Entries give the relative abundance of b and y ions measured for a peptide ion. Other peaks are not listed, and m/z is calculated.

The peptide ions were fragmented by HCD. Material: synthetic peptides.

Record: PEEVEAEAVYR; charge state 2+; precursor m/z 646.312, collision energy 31
175.1190 / 292 <y1>
227.1026 / 921 <b2>
338.1823 / 101 <y2>
356.1452 / 896 <b3>
437.2507 / 48 <y3>
455.2137 / 270 <b4>
508.2878 / 257 <y4>
584.2562 / 104 <b5>
637.3304 / 360 <y5>
655.2933 / 72 <b6>
708.3675 / 562 <y6>
837.4101 / 1000 <y7>
936.4785 / 489 <y8>
1065.5211 / 809 <y9>
1194.5637 / 479 <y10>

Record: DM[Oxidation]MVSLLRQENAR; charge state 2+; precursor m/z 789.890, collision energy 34
175.1190 / 1000 <y1>
246.1561 / 125 <y2>
263.0696 / 305 <b2>
360.1990 / 214 <y3>
387.2043 / 40 <y6++>
394.1101 / 113 <b3>
443.7463 / 36 <y7++>
489.2416 / 63 <y4>
500.2883 / 74 <y8++>
543.8044 / 54 <y9++>
593.3386 / 105 <y10++>
617.3002 / 148 <y5>
658.8588 / 84 <y11++>
732.3765 / 79 <y12++>

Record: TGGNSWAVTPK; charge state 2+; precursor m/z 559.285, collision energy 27
147.1128 / 95 <y1>
159.0764 / 422 <b2>
216.0979 / 190 <b3>
244.1656 / 867 <y2>
330.1408 / 236 <b4>
345.2133 / 1000 <y3>
417.1729 / 130 <b5>
444.2816 / 159 <y4>
451.7402 / 12 <y8++>
508.7616 / 22 <y10++>
515.3188 / 582 <y5>
603.2521 / 21 <b6>
674.2892 / 56 <b7>
701.3981 / 569 <y6>
773.3577 / 104 <b8>
788.4301 / 598 <y7>
874.4053 / 99 <b9>
902.4730 / 202 <y8>
959.4945 / 514 <y9>
1016.5160 / 286 <y10>

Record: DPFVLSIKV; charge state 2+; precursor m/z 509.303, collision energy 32
118.0863 / 169 <y1>
213.0870 / 588 <b2>
246.1812 / 903 <y2>
359.2653 / 197 <y3>
360.1554 / 1000 <b3>
446.2973 / 382 <y4>
451.7891 / 358 <y8++>
459.2238 / 331 <b4>
559.3813 / 972 <y5>
572.3079 / 109 <b5>
658.4498 / 669 <y6>
659.3399 / 96 <b6>
805.5182 / 445 <y7>

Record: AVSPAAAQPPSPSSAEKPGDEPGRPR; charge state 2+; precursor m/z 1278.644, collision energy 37
175.1190 / 126 <y1>
272.1717 / 209 <y2>
426.2347 / 194 <b5>
497.2718 / 147 <b6>
568.3090 / 163 <b7>
582.3470 / 610 <y5>
696.3675 / 124 <b8>
711.3896 / 1000 <y6>
883.4380 / 125 <y8>
930.9636 / 530 <y18++>
980.4908 / 203 <y9>
1108.5858 / 169 <y10>
1150.0750 / 95 <y23++>
1193.5909 / 79 <y24++>
1845.8977 / 162 <b20>
1860.9199 / 93 <y18>

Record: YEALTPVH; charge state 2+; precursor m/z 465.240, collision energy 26
156.0768 / 238 <y1>
255.1452 / 24 <y2>
293.1132 / 669 <b2>
352.1979 / 430 <y3>
364.1503 / 247 <b3>
453.2456 / 263 <y4>
477.2344 / 25 <b4>
566.3297 / 160 <y5>
578.2820 / 13 <b5>
637.3668 / 1000 <y6>
766.4094 / 179 <y7>
774.4033 / 6 <b7>

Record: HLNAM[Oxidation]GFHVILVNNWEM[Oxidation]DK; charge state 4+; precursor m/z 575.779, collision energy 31
147.1128 / 98 <y1>
251.1503 / 243 <b2>
262.1397 / 92 <y2>
292.1365 / 10 <b5++>
362.6522 / 39 <y5++>
365.1932 / 14 <b3>
409.1751 / 213 <y3>
436.2303 / 42 <b4>
462.7109 / 604 <b8++>
512.2451 / 870 <b9++>
538.2177 / 460 <y4>
568.7871 / 1000 <b10++>
573.2838 / 11 <y14+++>
588.2997 / 35 <b15+++>
622.2955 / 14 <y15+++>
625.3292 / 746 <b11++>
640.2872 / 29 <b6>
674.8633 / 177 <b12++>
724.2971 / 207 <y5>
731.8848 / 122 <b13++>
787.3556 / 70 <b7>
788.9063 / 72 <b14++>
838.3400 / 109 <y6>
924.4145 / 38 <b8>
1023.4829 / 33 <b9>
1136.5670 / 14 <b10>

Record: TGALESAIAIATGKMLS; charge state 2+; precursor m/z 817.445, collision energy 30
159.0764 / 295 <b2>
219.1339 / 154 <y2>
230.1135 / 1000 <b3>
343.1976 / 332 <b4>
472.2402 / 331 <b5>
535.2908 / 299 <y5>
559.2722 / 107 <b6>
630.3093 / 302 <b7>
636.3385 / 281 <y6>
707.3756 / 530 <y7>
708.3818 / 189 <b15++>
743.3934 / 280 <b8>
814.4305 / 392 <b9>
820.4597 / 359 <y8>
891.4968 / 515 <y9>
927.5146 / 117 <b10>
1004.5809 / 302 <y10>
1075.6180 / 147 <y11>
1162.6500 / 305 <y12>
1291.6926 / 247 <y13>
1415.7562 / 111 <b15>

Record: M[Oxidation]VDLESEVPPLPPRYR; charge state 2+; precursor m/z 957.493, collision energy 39
175.1190 / 780 <y1>
247.1111 / 255 <b2>
338.1823 / 255 <y2>
362.1380 / 400 <b3>
498.2929 / 925 <y8++>
655.8644 / 351 <y11++>
688.3889 / 520 <y5>
776.9277 / 613 <y13++>
898.5258 / 379 <y7>
995.5785 / 1000 <y8>

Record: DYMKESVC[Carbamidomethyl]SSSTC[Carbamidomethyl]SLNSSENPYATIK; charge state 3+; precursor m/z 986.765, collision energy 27
147.1128 / 316 <y1>
260.1969 / 201 <y2>
279.0975 / 206 <b2>
361.2445 / 424 <y3>
410.1380 / 124 <b3>
432.2816 / 267 <y4>
667.2756 / 136 <b5>
692.3978 / 733 <y6>
754.3076 / 209 <b6>
806.4407 / 431 <y7>
853.3760 / 519 <b7>
935.4833 / 392 <y8>
1013.4067 / 186 <b8>
1022.5153 / 700 <y9>
1100.4387 / 113 <b9>
1109.5474 / 816 <y10>
1187.4707 / 105 <b10>
1223.5902 / 1000 <y11>
1336.6743 / 337 <y12>
1375.5504 / 133 <b12>
1423.7063 / 166 <y13>

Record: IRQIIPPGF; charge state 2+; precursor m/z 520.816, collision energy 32
166.0863 / 113 <y1>
223.1077 / 20 <y2>
270.1924 / 22 <b2>
312.7132 / 29 <b5++>
320.1605 / 297 <y3>
361.2396 / 38 <b6++>
398.2510 / 23 <b3>
417.2133 / 981 <y4>
511.3351 / 219 <b4>
624.4191 / 1000 <b5>
721.4719 / 30 <b6>
875.5461 / 70 <b8>
927.5411 / 7 <y8>

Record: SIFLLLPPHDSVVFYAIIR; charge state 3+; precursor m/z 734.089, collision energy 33
175.1190 / 107 <y1>
201.1234 / 204 <b2>
288.2030 / 20 <y2>
348.1918 / 207 <b3>
461.2758 / 112 <b4>
472.3242 / 20 <y4>
574.3599 / 47 <b5>
635.3875 / 89 <y5>
660.3589 / 179 <y11++>
660.3715 / 179 <b12++>
708.8853 / 106 <y12++>
757.4117 / 1000 <y13++>
782.4559 / 69 <y6>
813.9537 / 47 <y14++>
881.5244 / 76 <y7>
1067.6248 / 67 <y9>
1182.6517 / 73 <y10>
1319.7107 / 30 <y11>
1319.7358 / 30 <b12>
1416.7634 / 66 <y12>
1513.8162 / 65 <y13>